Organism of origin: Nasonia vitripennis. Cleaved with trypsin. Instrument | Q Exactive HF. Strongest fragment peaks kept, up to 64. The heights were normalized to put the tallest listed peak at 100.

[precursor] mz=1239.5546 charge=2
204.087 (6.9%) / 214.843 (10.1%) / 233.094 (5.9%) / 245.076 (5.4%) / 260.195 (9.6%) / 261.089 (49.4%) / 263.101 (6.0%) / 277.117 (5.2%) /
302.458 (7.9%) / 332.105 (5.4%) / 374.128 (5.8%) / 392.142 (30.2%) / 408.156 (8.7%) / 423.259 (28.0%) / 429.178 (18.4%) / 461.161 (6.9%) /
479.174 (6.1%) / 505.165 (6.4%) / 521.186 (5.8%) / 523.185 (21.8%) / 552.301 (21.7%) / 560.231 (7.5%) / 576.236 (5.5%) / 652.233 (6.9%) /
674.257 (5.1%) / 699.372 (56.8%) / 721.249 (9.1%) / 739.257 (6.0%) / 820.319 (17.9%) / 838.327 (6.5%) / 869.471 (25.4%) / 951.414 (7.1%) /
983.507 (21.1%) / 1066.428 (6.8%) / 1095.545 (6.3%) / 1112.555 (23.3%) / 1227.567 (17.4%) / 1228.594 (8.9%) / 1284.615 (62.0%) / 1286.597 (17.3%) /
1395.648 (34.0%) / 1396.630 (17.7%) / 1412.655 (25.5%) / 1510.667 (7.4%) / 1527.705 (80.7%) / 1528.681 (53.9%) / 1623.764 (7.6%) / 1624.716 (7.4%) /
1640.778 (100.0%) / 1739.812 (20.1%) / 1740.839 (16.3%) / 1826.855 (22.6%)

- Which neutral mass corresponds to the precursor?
  Result 2477.095 Da; calc: (m/z − 1.00728) × 2.

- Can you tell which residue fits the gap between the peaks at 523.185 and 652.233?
  Gap: 129.048 | Match: glutamate (E) | Residue mass: 129.043

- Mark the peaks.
  260.195  y2
423.259  y3
552.301  y4
699.372  y5
869.471  y7
983.507  y8
1112.555  y9
1227.567  y10
1284.615  y11
1412.655  y12
1527.705  y13
1640.778  y14
1826.855  y16
261.089  b2
408.156  b3
523.185  b4
652.233  b5
739.257  b6
838.327  b7
951.414  b8
1066.428  b9
1095.545  y9-NH3
1395.648  y12-NH3
1510.667  y13-NH3
1623.764  y14-NH3
721.249  b6-H2O
820.319  b7-H2O
233.094  a2
245.076  internal DE
263.101  internal FD
277.117  internal EF
332.105  internal DES
392.142  internal EFD
479.174  internal FDES
521.186  internal EFDE

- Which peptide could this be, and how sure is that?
  MEFDESVLDQGDENGIFEYIK
Match confidence: 0.99

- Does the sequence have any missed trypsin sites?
  No site was missed.

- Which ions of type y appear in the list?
  y2, y3, y4, y5, y7, y8, y9, y10, y11, y12, y13, y14 and y16.

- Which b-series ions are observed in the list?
  b2, b3, b4, b5, b6, b7, b8 and b9.

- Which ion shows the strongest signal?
  The ion at m/z 1640.778 is y14, corresponding to the last 14 residues (LDQGDENGIFEYIK), charge 1+.